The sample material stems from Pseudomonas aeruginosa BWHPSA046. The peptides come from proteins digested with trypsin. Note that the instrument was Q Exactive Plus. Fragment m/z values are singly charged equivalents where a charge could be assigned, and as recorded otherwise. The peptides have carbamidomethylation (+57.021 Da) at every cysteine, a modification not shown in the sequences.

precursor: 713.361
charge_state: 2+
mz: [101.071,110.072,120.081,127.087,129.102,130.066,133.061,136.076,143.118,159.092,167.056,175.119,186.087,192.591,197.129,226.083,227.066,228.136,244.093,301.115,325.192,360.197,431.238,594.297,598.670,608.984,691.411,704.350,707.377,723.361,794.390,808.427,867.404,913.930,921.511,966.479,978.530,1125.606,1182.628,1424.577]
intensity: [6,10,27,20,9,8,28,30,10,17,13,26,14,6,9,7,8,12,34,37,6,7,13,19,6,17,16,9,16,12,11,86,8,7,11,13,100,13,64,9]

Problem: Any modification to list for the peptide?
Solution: No, nothing to report.

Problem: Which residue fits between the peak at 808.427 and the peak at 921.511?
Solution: The separation is 113.084, consistent with leucine or isoleucine (L/I) at residue mass 113.084.

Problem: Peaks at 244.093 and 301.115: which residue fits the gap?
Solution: The interval measures 57.022 and matches glycine (G), residue mass 57.021.

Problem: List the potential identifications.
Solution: DQGFGITLYAGQR
Assignment confidence: 0.99

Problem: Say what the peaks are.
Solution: 101.071 = immonium Q | 120.081 = immonium F | 136.076 = immonium Y | 175.119 = y1 | 186.087 = internal QG | 226.083 = b2-H2O | 227.066 = b2-NH3 | 244.093 = b2 | 301.115 = b3 | 360.197 = y3 | 431.238 = y4 | 594.297 = y5 | 704.350 = parent-H2O++ | 707.377 = y6 | 808.427 = y7 | 921.511 = y8 | 978.530 = y9 | 1125.606 = y10 | 1182.628 = y11

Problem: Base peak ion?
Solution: The peak at m/z 978.530 is assigned to y9, which represents the last 9 residues (GITLYAGQR), charge 1+.

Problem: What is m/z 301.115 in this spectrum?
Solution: The peak at m/z 301.115 is assigned to b3, which represents the first 3 residues (DQG), charge 1+.